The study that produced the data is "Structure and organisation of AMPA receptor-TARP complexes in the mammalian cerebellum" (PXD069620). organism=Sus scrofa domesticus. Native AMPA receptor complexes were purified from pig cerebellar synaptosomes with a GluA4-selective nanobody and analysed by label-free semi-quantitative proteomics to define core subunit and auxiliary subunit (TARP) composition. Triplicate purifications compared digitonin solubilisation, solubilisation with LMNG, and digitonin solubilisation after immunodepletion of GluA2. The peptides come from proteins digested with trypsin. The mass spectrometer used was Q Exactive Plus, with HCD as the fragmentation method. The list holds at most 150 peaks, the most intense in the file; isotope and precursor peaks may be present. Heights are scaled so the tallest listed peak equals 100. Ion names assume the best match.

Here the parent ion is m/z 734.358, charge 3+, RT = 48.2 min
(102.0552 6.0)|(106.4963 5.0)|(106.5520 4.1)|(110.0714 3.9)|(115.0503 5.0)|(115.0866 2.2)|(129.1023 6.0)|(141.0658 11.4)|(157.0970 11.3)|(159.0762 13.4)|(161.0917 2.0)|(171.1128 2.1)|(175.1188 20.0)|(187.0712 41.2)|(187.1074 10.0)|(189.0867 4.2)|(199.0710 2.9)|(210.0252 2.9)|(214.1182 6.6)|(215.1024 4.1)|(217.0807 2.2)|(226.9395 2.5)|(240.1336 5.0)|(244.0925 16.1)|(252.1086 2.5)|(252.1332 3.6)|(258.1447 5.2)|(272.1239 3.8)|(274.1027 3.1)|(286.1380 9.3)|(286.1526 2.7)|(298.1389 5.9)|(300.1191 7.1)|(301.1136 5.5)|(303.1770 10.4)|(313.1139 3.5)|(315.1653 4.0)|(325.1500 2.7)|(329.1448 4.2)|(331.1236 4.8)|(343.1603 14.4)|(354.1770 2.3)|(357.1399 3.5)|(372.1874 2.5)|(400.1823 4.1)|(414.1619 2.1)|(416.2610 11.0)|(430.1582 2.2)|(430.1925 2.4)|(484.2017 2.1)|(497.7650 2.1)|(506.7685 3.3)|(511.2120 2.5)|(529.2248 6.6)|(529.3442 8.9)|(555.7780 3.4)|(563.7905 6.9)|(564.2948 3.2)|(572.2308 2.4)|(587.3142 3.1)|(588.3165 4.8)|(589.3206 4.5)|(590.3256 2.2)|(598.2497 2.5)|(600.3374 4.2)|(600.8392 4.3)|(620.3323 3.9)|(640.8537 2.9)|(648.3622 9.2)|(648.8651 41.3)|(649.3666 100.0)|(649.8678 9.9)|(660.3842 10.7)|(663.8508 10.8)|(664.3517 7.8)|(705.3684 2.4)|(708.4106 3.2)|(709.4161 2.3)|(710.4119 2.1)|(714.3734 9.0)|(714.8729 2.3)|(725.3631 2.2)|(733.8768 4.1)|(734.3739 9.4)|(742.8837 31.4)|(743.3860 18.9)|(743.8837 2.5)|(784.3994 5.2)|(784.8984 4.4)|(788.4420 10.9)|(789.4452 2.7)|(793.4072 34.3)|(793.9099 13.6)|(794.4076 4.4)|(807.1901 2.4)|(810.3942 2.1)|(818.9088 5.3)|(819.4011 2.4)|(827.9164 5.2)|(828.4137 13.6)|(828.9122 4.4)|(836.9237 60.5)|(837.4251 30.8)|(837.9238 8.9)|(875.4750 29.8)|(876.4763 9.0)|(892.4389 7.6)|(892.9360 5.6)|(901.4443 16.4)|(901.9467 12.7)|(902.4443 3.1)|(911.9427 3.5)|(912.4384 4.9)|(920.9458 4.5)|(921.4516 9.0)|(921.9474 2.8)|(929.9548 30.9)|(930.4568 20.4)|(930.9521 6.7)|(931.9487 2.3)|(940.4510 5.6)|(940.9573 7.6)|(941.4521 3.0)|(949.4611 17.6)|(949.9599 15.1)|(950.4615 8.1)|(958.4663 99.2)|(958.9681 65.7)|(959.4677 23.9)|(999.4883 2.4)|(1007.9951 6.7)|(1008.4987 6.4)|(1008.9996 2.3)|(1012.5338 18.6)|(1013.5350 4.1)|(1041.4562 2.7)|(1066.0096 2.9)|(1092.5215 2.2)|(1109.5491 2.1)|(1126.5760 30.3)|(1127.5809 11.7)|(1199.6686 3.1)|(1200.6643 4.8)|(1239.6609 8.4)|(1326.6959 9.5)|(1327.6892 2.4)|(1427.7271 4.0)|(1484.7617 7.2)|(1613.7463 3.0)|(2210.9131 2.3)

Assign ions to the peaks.
175.1188,y(1) +R
303.1770,y(2) +Q
416.2610,y(3) +L
529.3442,y(4) +L
660.3842,y(5) +M
788.4420,y(6) +Q
875.4750,y(7) +S
1012.5338,y(8) +H
506.7685,y(8) 2+
1126.5760,y(9) +N
563.7905,y(9) 2+
1239.6609,y(10) +I
620.3323,y(10) 2+
1326.6959,y(11) +S
663.8508,y(11) 2+
1427.7271,y(12) +T
714.3734,y(12) 2+
1484.7617,y(13) +G
742.8837,y(13) 2+
793.4072,y(14) 2+ +T
836.9237,y(15) 2+ +S
901.4443,y(16) 2+ +E
929.9548,y(17) 2+ +G
958.4663,y(18) 2+ +G
1007.9951,y(19) 2+ +V
187.0712,b(2) +AD
286.1380,b(3) +V
343.1603,b(4) +G
400.1823,b(5) +G
529.2248,b(6) +E
286.1526,y(2)-NH3
497.7650,y(8)-H2O 2+
1109.5491,y(9)-NH3
705.3684,y(12)-H2O 2+
784.3994,y(14)-H2O 2+
827.9164,y(15)-H2O 2+
828.4137,y(15)-NH3 2+
892.4389,y(16)-H2O 2+
920.9458,y(17)-H2O 2+
949.4611,y(18)-H2O 2+
999.4883,y(19)-NH3 2+
325.1500,b(4)-H2O
511.2120,b(6)-H2O
598.2497,b(7)-H2O
159.0762,a(2)
258.1447,a(3)
315.1653,a(4)
372.1874,a(5)
115.0503,int GG
129.1023,int VG-CO
157.0970,int VG
161.0917,int ST-CO
187.1074,int DV-CO
189.0867,int ST
199.0710,int ES-H2O
214.1182,int VGG
215.1024,int DV
217.0807,int ES
244.0925,int GGE
252.1086,int NH
272.1239,int DVG
274.1027,int GES
329.1448,int DVGG
331.1236,int GGES
102.0552,imm E
110.0714,imm H
564.2948,y(9) 2+ iso1
664.3517,y(11) 2+ iso1
714.8729,y(12) 2+ iso1
743.3860,y(13) 2+ iso1
743.8837,y(13) 2+ iso2
784.8984,y(14)-H2O 2+ iso1
789.4452,y(6) iso1
793.9099,y(14) 2+ iso1
794.4076,y(14) 2+ iso2
828.9122,y(15)-NH3 2+ iso1
837.4251,y(15) 2+ iso1
837.9238,y(15) 2+ iso2
876.4763,y(7) iso1
892.9360,y(16)-H2O 2+ iso1
901.9467,y(16) 2+ iso1
902.4443,y(16) 2+ iso2
921.4516,y(17)-H2O 2+ iso1
921.9474,y(17)-H2O 2+ iso2
930.4568,y(17) 2+ iso1
930.9521,y(17) 2+ iso2
949.9599,y(18)-H2O 2+ iso1
950.4615,y(18)-H2O 2+ iso2
958.9681,y(18) 2+ iso1
959.4677,y(18) 2+ iso2
1008.4987,y(19) 2+ iso1
1008.9996,y(19) 2+ iso2
1013.5350,y(8) iso1
1127.5809,y(9) iso1
1327.6892,y(11) iso1

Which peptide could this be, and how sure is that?
ADVGGESTGTSINHSQMLLQR
P(correct): 0.99
Runners-up: nothing close

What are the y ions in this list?
y1, y2, y3, y4, y5, y6, y7, y8, y9, y10, y11, y12, y13, y14, y15, y16, y17, y18 and y19.